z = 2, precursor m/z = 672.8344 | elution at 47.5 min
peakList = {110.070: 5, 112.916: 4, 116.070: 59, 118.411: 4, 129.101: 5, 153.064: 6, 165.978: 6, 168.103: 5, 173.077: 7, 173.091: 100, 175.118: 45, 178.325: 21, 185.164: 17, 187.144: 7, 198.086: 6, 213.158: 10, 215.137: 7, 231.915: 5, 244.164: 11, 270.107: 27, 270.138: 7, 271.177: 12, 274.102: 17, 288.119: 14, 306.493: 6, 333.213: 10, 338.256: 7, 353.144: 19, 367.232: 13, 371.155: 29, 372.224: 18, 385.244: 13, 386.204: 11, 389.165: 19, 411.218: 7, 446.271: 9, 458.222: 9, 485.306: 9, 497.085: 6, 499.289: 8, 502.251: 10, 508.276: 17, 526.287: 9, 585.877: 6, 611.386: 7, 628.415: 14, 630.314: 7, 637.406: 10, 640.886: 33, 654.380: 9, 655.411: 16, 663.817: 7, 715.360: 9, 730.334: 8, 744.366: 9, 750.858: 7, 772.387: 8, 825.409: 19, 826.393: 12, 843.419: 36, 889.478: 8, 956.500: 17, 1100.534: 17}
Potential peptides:
1. LVTNASEGAITDGP (confidence 0.98)
Mods: none; Chemical formula: C56H93N15O23; Measured neutral mass: 1343.654 Da
Peak identities: 116.070 -> y(1) | 173.091 -> y(2) | 185.164 -> a(2) | 187.144 -> internal IT-CO | 213.158 -> b(2) | 215.137 -> internal IT | 270.107 -> y(3)-H2O | 274.102 -> internal SEG | 288.119 -> y(3) | 371.155 -> y(4)-H2O | 386.204 -> internal VTNA | 389.165 -> y(4) | 411.218 -> b(4)-NH3 | 499.289 -> b(5) | 502.251 -> y(5) | 630.314 -> y(7) | 715.360 -> b(7) | 772.387 -> b(8) | 825.409 -> b(9)-H2O | 826.393 -> b(9)-NH3 | 843.419 -> b(9) | 956.500 -> b(10)

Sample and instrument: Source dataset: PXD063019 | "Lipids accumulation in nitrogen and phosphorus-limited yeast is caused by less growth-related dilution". Species in the dataset: Yarrowia lipolytica and Rhodotorula toruloides. Sample details: strain: IFO0880; material: cells; method: label-free data-dependent acquisition, Orbitrap Fusion Lumos. Cleaved with trypsin. Fragmentation was carried out by HCD.